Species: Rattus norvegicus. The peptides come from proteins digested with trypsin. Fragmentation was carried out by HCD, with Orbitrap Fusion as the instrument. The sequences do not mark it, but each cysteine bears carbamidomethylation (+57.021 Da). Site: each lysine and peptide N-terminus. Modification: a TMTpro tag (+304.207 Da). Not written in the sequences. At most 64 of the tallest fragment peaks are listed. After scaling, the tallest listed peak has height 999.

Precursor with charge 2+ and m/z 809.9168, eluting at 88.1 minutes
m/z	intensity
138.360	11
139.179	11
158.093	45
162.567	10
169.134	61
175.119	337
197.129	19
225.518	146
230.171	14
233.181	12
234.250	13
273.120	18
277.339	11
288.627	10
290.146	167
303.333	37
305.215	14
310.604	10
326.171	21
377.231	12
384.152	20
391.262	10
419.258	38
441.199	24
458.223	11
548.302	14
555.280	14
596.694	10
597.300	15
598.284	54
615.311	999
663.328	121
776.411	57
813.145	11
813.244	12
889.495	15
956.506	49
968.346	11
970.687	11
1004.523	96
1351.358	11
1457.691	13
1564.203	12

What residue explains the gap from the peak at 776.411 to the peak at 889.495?
gap=113.084; residue=leucine or isoleucine (L/I); residue mass=113.084

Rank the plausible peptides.
NEDIIDPVEDR
Match confidence: almost certain

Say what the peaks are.
615.31 [y_5], 175.12 [y_1], 290.15 [y_2], 663.33 [b_3], 1004.52 [b_6], 169.13 [int PV-CO], 776.41 [b_4], 598.28 [y_5-NH3], 956.51 [y_8], 158.09 [y_1-NH3], 419.26 [b_1], 441.20 [int DPVE], 326.17 [int IDP], 197.13 [int PV], 273.12 [y_2-NH3], 889.50 [b_5], 597.30 [y_5-H2O], 305.22 [tag ion], 548.30 [b_2], 391.26 [a_1]

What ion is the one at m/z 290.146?
m/z 290.146 represents y_2, namely the last 2 residues (DR), charge 1+.

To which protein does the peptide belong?
Netrin receptor UNC5C (Unc5c, Q761X5), residues 204 to 214.

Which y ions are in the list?
y1, y2, y5 and y8.

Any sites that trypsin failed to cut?
Count: 0.